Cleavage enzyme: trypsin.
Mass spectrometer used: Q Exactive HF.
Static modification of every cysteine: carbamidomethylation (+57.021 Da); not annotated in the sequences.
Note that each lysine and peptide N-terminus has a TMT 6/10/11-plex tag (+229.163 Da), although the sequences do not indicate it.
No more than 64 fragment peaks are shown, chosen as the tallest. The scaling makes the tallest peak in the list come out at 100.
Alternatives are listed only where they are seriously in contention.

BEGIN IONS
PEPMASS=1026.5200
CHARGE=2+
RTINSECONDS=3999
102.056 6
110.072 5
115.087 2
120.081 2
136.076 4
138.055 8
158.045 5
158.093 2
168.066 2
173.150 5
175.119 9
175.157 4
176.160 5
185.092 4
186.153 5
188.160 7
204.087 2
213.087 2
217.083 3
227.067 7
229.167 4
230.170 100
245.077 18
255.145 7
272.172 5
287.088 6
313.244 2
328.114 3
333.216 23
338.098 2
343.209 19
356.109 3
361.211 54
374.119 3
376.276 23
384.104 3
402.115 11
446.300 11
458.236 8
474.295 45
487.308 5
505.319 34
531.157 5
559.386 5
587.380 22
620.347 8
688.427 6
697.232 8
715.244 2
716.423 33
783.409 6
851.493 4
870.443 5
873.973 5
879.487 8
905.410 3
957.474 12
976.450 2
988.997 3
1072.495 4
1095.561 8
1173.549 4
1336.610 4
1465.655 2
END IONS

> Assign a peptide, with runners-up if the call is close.
MLLEYTDSSYDEK (prob. 0.99)

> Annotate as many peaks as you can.
230.170: intact tag | 361.211: b1 | 474.295: b2 | 505.319: y2 | 716.423: b4 | 333.216: a1 | 376.276: y1 | 587.380: b3 | 245.077: internal DE | 957.474: y6 | 446.300: a2 | 1095.561: b7 | 879.487: b5 | 620.347: y3 | 227.067: internal DE-H2O | 688.427: a4 | 783.409: y4 | 102.056: Imm-E | 487.308: y2-H2O | 559.386: a3 | 870.443: y5 | 1173.549: y8 | 136.076: Imm-Y | 1336.610: y9 | 1072.495: y7 | 851.493: a5 | 217.083: internal TD | 1465.655: y10

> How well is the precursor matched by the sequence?
Calculated m/z: 1026.5160; error: +3.9 ppm.

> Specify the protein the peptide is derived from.
Glutathione S-transferase Mu 1 (Gstm1, P10649), residues 19 to 31.

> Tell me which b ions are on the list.
b1, b2, b3, b4, b5 and b7.